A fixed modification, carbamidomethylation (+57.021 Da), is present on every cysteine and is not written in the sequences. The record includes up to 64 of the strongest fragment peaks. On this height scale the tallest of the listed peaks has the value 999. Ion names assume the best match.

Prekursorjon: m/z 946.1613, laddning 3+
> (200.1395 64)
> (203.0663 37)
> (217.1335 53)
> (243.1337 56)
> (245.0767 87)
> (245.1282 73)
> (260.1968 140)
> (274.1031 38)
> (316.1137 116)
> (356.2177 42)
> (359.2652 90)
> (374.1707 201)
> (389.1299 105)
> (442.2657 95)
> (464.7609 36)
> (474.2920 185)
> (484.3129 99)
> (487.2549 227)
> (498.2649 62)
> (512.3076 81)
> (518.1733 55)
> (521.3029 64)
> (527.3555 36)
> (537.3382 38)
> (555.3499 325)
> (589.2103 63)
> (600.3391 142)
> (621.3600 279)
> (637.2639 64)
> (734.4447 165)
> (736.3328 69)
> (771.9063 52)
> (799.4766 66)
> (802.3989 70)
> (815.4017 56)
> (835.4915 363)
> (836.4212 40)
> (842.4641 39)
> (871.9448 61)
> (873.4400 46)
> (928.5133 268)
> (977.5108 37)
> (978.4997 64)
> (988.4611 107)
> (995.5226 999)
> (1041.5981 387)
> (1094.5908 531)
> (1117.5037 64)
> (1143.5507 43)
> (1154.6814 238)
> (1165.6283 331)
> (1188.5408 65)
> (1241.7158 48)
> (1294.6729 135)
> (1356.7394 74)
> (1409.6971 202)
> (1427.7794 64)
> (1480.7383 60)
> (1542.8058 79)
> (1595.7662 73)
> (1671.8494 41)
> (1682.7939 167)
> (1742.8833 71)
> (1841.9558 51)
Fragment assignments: b2 (200.1395), internal SD (203.0663), internal PF-CO (217.1335), internal LE (243.1337), internal DE (245.0767), internal PF (245.1282), y2 (260.1968), internal SDA (274.1031), internal ADE (316.1137), internal LEL (356.2177), y3 (359.2652), internal PFE (374.1707), internal SDAD (389.1299), b4 (442.2657), b8++ (464.7609), y4 (474.2920), internal KLEL (484.3129), internal ELPF (487.2549), y8++ (498.2649), b9++ (521.3029), a5 (527.3555), b5-H2O (537.3382), b5 (555.3499), internal PFELI (600.3391), y5 (621.3600), y6 (734.4447), b14++ (771.9063), b7 (799.4766), y7 (835.4915), b15++ (836.4212), b16++ (871.9448), b8 (928.5133), y8-H2O (977.5108), y8-NH3 (978.4997), y8 (995.5226), b9 (1041.5981), y9 (1094.5908), b10 (1154.6814), y10 (1165.6283), b11 (1241.7158), y11 (1294.6729), b12 (1356.7394), y12 (1409.6971), b13 (1427.7794), y13 (1480.7383), b14 (1542.8058), y14 (1595.7662), b15 (1671.8494), y15 (1682.7939), b16 (1742.8833), b17 (1841.9558)
Rank 1: AKLELPFELISDADEAVCTLFDVIK - very high, 99%
Mods: only the fixed ones | Molecular formula: C129H206N28O41S | Calculated monoisotopic mass: 2835.4616 Da | Mass error: +0.2 ppm | Explained intensity: 90% | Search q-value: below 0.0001 | Taxon: Cupriavidus necator

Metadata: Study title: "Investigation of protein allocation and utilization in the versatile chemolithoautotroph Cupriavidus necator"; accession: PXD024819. Taxonomy: Cupriavidus necator H16. Recorded for this sample: strain: H16 (DSM 428); genome: GCA_000009285.2; material: whole cells; setting: chemostat steady state; medium: minimal medium, ammonium limitation (fructose carbon source); dilution rate: 0.20 per hour. Digestion: trypsin. Spectra from Q Exactive HF, fragmentation method HCD.